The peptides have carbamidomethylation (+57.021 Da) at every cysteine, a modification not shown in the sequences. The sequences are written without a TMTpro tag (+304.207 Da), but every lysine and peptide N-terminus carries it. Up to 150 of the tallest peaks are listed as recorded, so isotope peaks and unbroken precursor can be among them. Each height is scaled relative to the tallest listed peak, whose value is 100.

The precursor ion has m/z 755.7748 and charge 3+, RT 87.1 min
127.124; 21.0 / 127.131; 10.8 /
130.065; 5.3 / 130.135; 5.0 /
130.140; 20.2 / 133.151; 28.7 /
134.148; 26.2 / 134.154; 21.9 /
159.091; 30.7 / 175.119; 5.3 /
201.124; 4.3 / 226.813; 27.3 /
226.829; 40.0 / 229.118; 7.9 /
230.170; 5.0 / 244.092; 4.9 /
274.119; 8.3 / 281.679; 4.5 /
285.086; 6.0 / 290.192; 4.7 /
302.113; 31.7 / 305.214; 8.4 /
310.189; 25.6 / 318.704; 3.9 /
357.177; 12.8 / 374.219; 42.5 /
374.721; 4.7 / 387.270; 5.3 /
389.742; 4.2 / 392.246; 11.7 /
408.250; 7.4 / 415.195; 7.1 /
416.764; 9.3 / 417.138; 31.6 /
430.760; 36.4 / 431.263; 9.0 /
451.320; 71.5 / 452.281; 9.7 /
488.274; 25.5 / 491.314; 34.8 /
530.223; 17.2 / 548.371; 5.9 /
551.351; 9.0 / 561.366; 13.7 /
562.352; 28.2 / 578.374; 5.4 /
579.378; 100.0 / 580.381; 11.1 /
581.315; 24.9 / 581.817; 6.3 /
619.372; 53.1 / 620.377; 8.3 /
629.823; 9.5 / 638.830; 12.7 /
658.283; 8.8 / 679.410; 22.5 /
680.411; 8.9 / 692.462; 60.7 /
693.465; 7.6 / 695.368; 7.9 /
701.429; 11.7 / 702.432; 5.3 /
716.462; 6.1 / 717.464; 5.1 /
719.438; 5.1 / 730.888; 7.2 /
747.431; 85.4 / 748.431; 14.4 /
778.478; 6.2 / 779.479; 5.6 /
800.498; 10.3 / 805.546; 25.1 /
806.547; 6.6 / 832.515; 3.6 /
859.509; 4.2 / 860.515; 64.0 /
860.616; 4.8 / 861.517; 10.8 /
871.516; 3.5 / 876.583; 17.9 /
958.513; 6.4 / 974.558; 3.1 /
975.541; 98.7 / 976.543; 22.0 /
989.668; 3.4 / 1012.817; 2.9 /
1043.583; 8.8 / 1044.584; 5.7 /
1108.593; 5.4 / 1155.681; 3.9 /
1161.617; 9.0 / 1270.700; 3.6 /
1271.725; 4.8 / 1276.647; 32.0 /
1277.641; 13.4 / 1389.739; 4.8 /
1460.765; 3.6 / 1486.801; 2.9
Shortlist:
1. SVQQIDWDLALIQK - 99%
PTMs: only the fixed ones; Matched intensity: 69%; Bonds covered: 13 of 13; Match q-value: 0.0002
Labelled peaks: reporter ion at 127.124, reporter ion at 127.131, reporter ion at 130.135, reporter ion at 130.140, reporter ion at 133.151, reporter ion at 134.148, reporter ion at 134.154, Imm-W at 159.091, internal ID-CO at 201.124, internal ID at 229.118, internal DW-CO at 274.119, y2-NH3++ at 281.679, y2++ at 290.192, internal DW at 302.113, intact tag at 305.214, internal QID at 357.177, b1+ at 392.246, internal IDW at 415.195, internal DWD at 417.138, y1+ at 451.320, b2+ at 491.314, internal IDWD at 530.223, y2-H2O+ at 561.366, y2-NH3+ at 562.352, y2+ at 579.378, y2+ iso1 at 580.381, b3+ at 619.372, b3+ iso1 at 620.377, y3+ at 692.462, y3+ iso1 at 693.465, a4+ at 719.438, b4+ at 747.431, b4+ iso1 at 748.431, y4+ at 805.546, y4+ iso1 at 806.547, a5+ at 832.515, b5+ at 860.515, b5+ iso1 at 861.517, y5+ at 876.583, b6-NH3+ at 958.513, b6+ at 975.541, b6+ iso1 at 976.543, y6+ at 989.668, b7+ at 1161.617, b8+ at 1276.647, b8+ iso1 at 1277.641, b9+ at 1389.739, b10+ at 1460.765

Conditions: Digestion of the proteins employed trypsin. Instrument for these spectra: Orbitrap Fusion Lumos.